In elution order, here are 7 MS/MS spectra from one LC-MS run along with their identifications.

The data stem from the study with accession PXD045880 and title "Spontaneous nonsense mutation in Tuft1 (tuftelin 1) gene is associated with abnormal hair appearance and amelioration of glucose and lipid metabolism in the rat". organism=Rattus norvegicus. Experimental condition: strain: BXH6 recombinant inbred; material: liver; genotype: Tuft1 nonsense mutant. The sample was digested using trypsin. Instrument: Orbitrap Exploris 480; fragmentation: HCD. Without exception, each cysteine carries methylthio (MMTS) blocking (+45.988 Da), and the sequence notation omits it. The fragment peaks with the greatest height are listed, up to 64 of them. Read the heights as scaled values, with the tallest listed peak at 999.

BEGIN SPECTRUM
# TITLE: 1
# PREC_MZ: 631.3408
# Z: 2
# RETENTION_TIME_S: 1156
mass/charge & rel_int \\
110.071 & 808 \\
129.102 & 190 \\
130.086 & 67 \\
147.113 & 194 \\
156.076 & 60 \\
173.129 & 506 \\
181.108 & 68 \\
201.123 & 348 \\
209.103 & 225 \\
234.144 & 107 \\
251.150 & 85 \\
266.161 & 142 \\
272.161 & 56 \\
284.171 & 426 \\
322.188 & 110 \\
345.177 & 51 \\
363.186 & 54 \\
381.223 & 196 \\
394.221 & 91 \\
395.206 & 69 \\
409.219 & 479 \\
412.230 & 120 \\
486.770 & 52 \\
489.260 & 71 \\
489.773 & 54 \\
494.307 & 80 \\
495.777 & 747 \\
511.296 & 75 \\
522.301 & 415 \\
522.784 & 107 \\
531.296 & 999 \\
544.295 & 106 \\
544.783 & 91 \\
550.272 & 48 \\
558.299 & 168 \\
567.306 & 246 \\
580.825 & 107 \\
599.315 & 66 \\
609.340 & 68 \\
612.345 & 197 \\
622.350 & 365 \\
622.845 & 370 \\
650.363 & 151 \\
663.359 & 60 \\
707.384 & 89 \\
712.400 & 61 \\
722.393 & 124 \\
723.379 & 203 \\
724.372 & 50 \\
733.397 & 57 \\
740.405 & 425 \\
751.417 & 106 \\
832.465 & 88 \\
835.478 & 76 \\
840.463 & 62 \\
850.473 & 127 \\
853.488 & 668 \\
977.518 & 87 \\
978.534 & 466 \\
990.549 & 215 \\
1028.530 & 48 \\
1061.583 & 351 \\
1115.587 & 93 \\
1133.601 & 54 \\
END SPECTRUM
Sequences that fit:
* GVQHQLHVESK, probability 99%
Mods: none
Elemental formula: C54H88N18O17
Precursor error: +7.6 ppm
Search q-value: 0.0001
Order not shown by the fragments: G1-Q3, H7-V8
Assignments: imm. H at 110.071; a2 at 129.102; y1-NH3 at 130.086; y1 at 147.113; y2 at 234.144; y3-H2O at 345.177; y3 at 363.186; y8²⁺ at 489.260; y9-H2O²⁺ at 544.295; y9-NH3²⁺ at 544.783; b5 at 550.272; y5 at 599.315; b6 at 663.359; y6 at 712.400; y7 at 840.463; y8 at 977.518; b9 at 1028.530
Probably mixed in: TVAHIQTVQHK (2+), giving b2 at 201.123; b3 at 272.161; y2 at 284.171; b4 at 409.219; y3 at 412.230; y4 at 511.296; b5 at 522.301; y5 at 612.345; b6 at 650.363; y6 at 740.405; b8 at 850.473; y7 at 853.488; b9 at 978.534; y8 at 990.549; y9 at 1061.583

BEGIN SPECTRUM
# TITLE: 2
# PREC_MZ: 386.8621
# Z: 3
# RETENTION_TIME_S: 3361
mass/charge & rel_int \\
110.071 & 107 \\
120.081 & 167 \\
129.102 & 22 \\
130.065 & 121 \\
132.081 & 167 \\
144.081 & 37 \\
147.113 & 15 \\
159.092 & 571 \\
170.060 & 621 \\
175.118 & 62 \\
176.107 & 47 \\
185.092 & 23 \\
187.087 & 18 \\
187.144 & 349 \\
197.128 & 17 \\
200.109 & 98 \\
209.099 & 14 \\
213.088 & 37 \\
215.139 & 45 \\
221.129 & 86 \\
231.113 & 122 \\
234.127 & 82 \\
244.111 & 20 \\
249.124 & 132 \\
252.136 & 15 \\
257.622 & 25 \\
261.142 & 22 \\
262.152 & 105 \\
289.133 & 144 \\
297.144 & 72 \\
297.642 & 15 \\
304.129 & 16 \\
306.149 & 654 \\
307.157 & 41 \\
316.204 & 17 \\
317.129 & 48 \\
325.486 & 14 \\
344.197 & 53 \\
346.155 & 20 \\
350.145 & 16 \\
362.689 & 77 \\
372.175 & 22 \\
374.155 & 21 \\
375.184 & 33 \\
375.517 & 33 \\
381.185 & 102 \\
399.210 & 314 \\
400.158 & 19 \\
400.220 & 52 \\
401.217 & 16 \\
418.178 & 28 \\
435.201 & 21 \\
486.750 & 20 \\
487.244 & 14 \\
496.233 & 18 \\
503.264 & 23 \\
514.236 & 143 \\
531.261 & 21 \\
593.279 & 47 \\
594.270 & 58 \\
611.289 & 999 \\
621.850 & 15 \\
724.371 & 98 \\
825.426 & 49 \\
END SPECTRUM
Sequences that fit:
* WFTIPDHSR, probability 99%
Mods: none
Elemental formula: C54H75N15O14
Precursor error: +2.3 ppm
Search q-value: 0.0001
Order not shown by the fragments: none
Assignments: imm. H at 110.071; imm. F at 120.081; imm. W at 159.092; y1 at 175.118; int(PD-CO) at 185.092; int(TI-CO) at 187.144; int(TI-H2O) at 197.128; y3²⁺ at 200.109; int(PD) at 213.088; int(TI) at 215.139; int(FT-CO) at 221.129; int(FT-H2O) at 231.113; int(FT) at 249.124; y4²⁺ at 257.622; y2 at 262.152; y5-H2O²⁺ at 297.144; y5²⁺ at 306.149; int(PDH) at 350.145; y6²⁺ at 362.689; p-NH3³⁺ at 381.185; y3 at 399.210; b3 at 435.201; y8²⁺ at 486.750; y4-H2O at 496.233; y4 at 514.236; y5-H2O at 593.279; y5-NH3 at 594.270; y5 at 611.289; y6 at 724.371; y7 at 825.426

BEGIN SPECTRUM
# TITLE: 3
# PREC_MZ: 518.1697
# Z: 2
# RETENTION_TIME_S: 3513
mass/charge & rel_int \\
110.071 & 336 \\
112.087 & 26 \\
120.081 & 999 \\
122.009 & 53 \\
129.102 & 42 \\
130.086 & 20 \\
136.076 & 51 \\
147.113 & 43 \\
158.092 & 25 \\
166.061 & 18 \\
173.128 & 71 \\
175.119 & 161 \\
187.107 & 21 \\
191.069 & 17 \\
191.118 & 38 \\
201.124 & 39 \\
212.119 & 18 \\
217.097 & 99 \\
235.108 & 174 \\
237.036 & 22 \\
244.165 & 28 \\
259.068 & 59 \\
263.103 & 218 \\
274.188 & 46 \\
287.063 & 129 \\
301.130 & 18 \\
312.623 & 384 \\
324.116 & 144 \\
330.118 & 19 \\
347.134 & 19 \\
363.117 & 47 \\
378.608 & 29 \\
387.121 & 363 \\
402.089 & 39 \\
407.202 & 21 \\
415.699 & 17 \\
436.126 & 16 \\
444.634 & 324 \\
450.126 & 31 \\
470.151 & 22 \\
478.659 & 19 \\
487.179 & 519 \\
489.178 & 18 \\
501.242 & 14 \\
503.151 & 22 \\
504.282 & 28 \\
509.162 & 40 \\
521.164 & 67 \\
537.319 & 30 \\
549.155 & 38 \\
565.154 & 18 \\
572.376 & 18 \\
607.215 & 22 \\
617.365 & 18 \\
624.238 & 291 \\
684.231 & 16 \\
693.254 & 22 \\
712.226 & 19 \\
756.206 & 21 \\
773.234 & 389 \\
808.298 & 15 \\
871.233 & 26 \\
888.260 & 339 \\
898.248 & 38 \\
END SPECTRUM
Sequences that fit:
* FDCHYCR, probability 99%
Mods: only the fixed ones
Elemental formula: C42H58N12O11S4
Precursor error: +1.7 ppm
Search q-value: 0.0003
Order not shown by the fragments: none
Assignments: imm. H at 110.071; imm. R-NH3 at 112.087; imm. F at 120.081; imm. Y at 136.076; y1-NH3 at 158.092; y1 at 175.119; a2 at 235.108; int(CH-CO) at 259.068; b2 at 263.103; int(CH) at 287.063; int(HY) at 301.130; y4²⁺ at 312.623; y2 at 324.116; y5-NH3²⁺ at 378.608; y5²⁺ at 387.121; int(DCH) at 402.089; y6-NH3²⁺ at 436.126; y6²⁺ at 444.634; int(CHY) at 450.126; y3-NH3 at 470.151; y3 at 487.179; p-H2O²⁺ at 509.162; a4 at 521.164; b4 at 549.155; int(DCHY) at 565.154; y4-NH3 at 607.215; y4 at 624.238; a5 at 684.231; b5 at 712.226; y5-NH3 at 756.206; y5 at 773.234; y6-NH3 at 871.233; y6 at 888.260

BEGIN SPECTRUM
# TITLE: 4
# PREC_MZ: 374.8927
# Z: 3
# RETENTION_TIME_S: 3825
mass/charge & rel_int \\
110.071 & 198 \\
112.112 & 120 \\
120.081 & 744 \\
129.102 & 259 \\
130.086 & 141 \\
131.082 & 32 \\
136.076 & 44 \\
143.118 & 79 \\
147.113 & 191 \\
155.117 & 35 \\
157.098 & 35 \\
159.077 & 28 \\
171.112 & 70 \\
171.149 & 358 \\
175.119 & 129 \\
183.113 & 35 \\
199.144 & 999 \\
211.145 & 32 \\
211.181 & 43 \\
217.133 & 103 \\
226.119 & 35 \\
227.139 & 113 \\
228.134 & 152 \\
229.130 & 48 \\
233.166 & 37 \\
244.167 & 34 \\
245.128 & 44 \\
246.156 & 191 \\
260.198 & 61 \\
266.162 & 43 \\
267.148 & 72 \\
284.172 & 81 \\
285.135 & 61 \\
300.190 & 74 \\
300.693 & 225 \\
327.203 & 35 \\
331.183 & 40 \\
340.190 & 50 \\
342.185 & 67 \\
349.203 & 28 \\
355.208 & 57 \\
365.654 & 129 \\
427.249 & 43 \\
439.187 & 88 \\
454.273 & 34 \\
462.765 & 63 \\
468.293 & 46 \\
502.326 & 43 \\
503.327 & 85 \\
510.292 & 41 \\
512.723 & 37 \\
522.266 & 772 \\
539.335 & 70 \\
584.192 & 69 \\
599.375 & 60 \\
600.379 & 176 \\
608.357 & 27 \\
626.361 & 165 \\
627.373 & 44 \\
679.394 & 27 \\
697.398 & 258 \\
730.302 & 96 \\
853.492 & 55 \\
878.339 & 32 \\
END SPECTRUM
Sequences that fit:
* VVAGVASALAHK, probability 99%
Mods: none
Elemental formula: C50H87N15O14
Precursor error: +0.5 ppm
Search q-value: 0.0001
Order not shown by the fragments: none
Assignments: imm. H at 110.071; y1-H2O at 129.102; y1-NH3 at 130.086; y1 at 147.113; a2 at 171.149; b2 at 199.144; int(VAG) at 228.134; y2-H2O at 266.162; y2-NH3 at 267.148; y2 at 284.172; b4 at 327.203; y7²⁺ at 349.203; y3 at 355.208; y9²⁺ at 427.249; y10²⁺ at 462.765; y4 at 468.293; y5 at 539.335; y6-H2O at 608.357; y6 at 626.361; y7-H2O at 679.394; y7 at 697.398; y9 at 853.492

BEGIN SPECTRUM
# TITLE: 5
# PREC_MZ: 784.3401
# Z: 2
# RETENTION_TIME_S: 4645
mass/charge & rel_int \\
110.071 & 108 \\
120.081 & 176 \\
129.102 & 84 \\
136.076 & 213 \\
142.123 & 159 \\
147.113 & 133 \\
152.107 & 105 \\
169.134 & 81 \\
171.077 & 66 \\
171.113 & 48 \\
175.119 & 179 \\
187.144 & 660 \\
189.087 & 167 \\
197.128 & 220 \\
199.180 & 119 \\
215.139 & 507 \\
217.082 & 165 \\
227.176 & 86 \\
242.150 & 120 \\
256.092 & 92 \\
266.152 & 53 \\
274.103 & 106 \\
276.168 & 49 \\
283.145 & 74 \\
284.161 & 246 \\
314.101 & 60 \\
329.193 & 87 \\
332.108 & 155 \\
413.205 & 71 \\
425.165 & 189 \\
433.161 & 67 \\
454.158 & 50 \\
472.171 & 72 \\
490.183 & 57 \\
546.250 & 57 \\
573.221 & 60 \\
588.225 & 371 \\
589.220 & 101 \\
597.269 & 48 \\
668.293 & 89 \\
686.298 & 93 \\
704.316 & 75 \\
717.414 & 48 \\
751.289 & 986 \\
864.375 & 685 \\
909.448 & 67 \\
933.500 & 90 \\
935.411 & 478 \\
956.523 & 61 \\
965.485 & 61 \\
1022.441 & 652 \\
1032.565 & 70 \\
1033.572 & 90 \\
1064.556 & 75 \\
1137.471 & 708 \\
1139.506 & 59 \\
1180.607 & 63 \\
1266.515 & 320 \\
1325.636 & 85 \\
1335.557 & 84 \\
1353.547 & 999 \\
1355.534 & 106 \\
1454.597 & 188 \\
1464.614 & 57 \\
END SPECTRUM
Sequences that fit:
* LTSEDSAIYYCTR, probability 99%
Mods: only the fixed ones
Elemental formula: C66H102N16O24S2
Precursor error: -2.4 ppm
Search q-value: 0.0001
Order not shown by the fragments: none
Assignments: imm. Y at 136.076; int(TS-H2O) at 171.077; y1 at 175.119; a2 at 187.144; int(TS) at 189.087; b2-H2O at 197.128; b2 at 215.139; int(SE) at 217.082; int(DSA-H2O) at 256.092; int(DSA) at 274.103; y2 at 276.168; b3-H2O at 284.161; int(SED-H2O) at 314.101; int(SED) at 332.108; b4-H2O at 413.205; y3 at 425.165; y4 at 588.225; b7-H2O at 686.298; b7 at 704.316; y5 at 751.289; y6 at 864.375; y7 at 935.411; y8 at 1022.441; y9 at 1137.471; y10 at 1266.515; y11 at 1353.547; y12 at 1454.597

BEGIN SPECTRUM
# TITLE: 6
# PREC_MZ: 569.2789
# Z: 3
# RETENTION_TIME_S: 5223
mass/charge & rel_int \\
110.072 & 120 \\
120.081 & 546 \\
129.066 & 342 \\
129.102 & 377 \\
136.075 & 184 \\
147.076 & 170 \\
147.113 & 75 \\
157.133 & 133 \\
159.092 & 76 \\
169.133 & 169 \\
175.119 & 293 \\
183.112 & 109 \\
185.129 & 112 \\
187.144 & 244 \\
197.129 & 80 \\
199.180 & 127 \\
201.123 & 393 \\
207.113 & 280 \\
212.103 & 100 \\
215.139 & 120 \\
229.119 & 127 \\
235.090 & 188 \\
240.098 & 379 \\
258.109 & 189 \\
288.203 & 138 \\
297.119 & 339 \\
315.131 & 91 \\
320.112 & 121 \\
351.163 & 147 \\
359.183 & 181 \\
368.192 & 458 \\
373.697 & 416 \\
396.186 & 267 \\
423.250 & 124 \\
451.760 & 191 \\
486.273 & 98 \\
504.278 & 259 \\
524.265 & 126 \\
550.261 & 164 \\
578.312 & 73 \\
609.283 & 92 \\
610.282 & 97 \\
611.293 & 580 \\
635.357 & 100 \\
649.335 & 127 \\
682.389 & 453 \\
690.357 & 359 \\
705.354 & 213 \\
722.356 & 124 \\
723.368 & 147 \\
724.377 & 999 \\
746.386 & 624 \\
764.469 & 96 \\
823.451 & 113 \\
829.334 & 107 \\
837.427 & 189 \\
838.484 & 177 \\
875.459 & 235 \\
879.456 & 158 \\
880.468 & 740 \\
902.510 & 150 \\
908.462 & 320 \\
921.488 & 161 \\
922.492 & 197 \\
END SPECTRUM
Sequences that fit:
* GAEEMETVIPVDIM[Oxidation]R, probability 90%
Mods: oxidation on M14
Elemental formula: C71H120N18O26S2
Precursor error: +5.0 ppm
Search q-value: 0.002
Order not shown by the fragments: G1-A2, E4-I9, D12-M14
Assignments: b2 at 129.066; y1 at 175.119; b3-H2O at 240.098; b3 at 258.109; y6²⁺ at 373.697; y4 at 550.261; y5 at 649.335; y6-CH4SO at 682.389; y6 at 746.386; b8-H2O at 829.334

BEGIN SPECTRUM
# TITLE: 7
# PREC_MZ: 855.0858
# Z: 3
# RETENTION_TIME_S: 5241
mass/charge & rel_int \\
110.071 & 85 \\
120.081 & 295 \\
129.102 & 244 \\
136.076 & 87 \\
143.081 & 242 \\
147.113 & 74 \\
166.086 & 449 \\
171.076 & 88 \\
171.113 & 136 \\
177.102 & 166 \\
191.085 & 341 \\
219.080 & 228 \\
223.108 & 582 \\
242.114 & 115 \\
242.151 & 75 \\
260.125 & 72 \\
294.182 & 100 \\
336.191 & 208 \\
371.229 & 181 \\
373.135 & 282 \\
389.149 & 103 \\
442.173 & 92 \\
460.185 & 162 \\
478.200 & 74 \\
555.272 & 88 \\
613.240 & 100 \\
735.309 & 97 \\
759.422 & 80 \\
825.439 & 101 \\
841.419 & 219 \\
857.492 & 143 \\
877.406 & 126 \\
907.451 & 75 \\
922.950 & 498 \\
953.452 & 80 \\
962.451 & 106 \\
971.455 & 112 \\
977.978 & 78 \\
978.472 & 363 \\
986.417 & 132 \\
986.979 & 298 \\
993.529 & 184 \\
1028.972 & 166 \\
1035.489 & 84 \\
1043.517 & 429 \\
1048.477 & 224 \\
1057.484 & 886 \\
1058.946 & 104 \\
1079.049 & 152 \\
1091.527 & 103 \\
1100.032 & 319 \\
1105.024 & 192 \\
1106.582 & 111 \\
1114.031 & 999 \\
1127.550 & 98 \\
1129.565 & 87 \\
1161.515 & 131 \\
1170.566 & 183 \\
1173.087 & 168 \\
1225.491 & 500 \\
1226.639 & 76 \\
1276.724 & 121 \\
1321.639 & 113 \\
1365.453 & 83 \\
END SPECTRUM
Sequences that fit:
* SMSTALQYCQQGLIHPHTGAVFK, probability 99%
Mods: only the fixed ones
Elemental formula: C112H175N31O32S3
Precursor error: +6.8 ppm
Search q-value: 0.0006
Order not shown by the fragments: S1-M2, C9-Q11, G12-I14, H15-P16, T18-V21
Assignments: imm. H at 110.071; imm. F at 120.081; y1-H2O at 129.102; imm. Y at 136.076; y1 at 147.113; a2 at 191.085; b2 at 219.080; int(STA-H2O) at 242.114; int(STA) at 260.125; y2 at 294.182; b4-H2O at 389.149; b5-H2O at 460.185; b5 at 478.200; y7 at 759.422; y15²⁺ at 841.419; y16²⁺ at 922.950; b17-H2O²⁺ at 962.451; b17²⁺ at 971.455; y17-H2O²⁺ at 977.978; y17-NH3²⁺ at 978.472; y17²⁺ at 986.979; y9 at 993.529; y18²⁺ at 1043.517; y19²⁺ at 1079.049; y20²⁺ at 1129.565; y21²⁺ at 1173.087; y12 at 1276.724